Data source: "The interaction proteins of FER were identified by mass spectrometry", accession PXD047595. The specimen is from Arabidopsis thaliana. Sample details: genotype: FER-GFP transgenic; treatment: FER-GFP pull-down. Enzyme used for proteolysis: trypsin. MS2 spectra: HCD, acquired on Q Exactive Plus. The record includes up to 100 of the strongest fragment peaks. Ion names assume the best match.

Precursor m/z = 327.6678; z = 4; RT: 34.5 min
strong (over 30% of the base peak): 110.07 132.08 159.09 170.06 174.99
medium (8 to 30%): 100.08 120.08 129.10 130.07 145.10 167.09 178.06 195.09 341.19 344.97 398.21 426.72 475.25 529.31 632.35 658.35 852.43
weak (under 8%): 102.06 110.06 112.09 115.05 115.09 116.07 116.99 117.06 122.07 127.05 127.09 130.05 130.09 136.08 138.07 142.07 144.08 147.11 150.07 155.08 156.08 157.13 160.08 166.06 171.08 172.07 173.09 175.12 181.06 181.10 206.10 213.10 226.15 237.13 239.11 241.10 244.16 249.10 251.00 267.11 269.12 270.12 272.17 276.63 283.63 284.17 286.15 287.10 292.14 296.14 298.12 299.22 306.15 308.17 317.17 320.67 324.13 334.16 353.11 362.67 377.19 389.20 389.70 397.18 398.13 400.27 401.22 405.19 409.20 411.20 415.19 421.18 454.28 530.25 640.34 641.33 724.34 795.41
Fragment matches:
y1 +K	147.11
y2 +P	244.16
y3 +R	400.27
y4 +E	529.31
y5 +E	658.35
y6 +H	795.41
y6 2+	398.21
y7 +G	852.43
y7 2+	426.72
y8 2+ +P	475.25
y8 3+	317.17
y1-H2O	129.10
y1-NH3	130.09
y2-H2O	226.15
y5-H2O	640.34
y5-NH3	641.33
y5-H2O 2+	320.67
y6-H2O 2+	389.20
y6-NH3 2+	389.70
PGH internal	292.14
GHE internal	324.13
EER-H2O internal	397.18
EER internal	415.19
PGHE internal	421.18
Imm-E	102.06
Imm-H	110.07
Imm-R-NH3	112.09
Imm-W	159.09
Candidates:
#1 WATPGHEERPK | 99%
Chemical formula: C58H86N18O17 | Theoretical neutral mass: 1306.6418 Da | Precursor error: +0.2 ppm | Share of listed intensity explained: 35% | Cleavages seen: 8 of 10 | Observed mass: 1306.642 Da | Order not shown by the fragments: W1-T3